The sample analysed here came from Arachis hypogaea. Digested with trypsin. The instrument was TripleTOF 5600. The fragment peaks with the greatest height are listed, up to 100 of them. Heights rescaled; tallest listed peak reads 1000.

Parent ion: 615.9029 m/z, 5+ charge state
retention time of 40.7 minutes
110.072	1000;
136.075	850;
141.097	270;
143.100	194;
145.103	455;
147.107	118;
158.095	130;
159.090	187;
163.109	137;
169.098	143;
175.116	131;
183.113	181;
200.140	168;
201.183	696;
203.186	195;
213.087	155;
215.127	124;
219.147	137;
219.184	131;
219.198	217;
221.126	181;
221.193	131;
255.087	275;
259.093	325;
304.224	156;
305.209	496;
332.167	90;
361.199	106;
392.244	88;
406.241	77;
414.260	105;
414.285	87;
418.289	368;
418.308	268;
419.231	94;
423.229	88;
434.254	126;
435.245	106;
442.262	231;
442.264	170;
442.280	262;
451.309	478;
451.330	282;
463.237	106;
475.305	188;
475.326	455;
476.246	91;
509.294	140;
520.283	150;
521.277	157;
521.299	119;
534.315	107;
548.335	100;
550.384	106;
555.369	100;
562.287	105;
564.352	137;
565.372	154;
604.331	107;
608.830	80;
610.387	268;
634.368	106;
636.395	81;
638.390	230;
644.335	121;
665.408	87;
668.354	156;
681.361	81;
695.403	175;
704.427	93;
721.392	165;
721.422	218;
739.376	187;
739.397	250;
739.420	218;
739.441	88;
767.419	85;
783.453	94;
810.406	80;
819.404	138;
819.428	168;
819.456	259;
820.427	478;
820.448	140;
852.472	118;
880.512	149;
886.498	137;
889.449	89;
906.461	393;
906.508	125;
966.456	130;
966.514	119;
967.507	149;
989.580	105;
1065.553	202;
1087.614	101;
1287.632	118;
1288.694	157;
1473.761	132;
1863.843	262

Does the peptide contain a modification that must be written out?
Yes. Modification(s): an iTRAQ 8-plex tag on the N-terminus, carbamidomethylation on C11 and an iTRAQ 8-plex tag on K20.

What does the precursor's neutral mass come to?
Applying (m/z − 1.00728) × 5 yields 3074.478 Da.

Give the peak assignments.
451.309 y1+ +K(itraq8), 681.361 y3+ +DD, 419.231 y4++ +R, 1087.614 y6+ +LH, 608.830 y7++ +E, 644.335 y8++ +A, 1473.761 y9+ +W, 1863.843 y12+ +DDC(cam), 418.289 b1+ +(itraq8)-L, 475.326 b2+ +G, 638.390 b3+ +Y, 739.420 b4+ +T, 886.498 b5+ +F, 548.335 y2-H2O+, 819.456 y4-H2O+, 820.448 y4-NH3+, 721.422 b4-H2O+, 610.387 a3+, 110.072 Imm-H, 136.075 Imm-Y, 159.090 Imm-W, 305.209 intact tag

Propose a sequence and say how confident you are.
(itraq8)-LGYTFVNIDDC(cam)WAELHRDDK(itraq8) [very strong]

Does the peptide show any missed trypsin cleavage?
missed=1; after R17.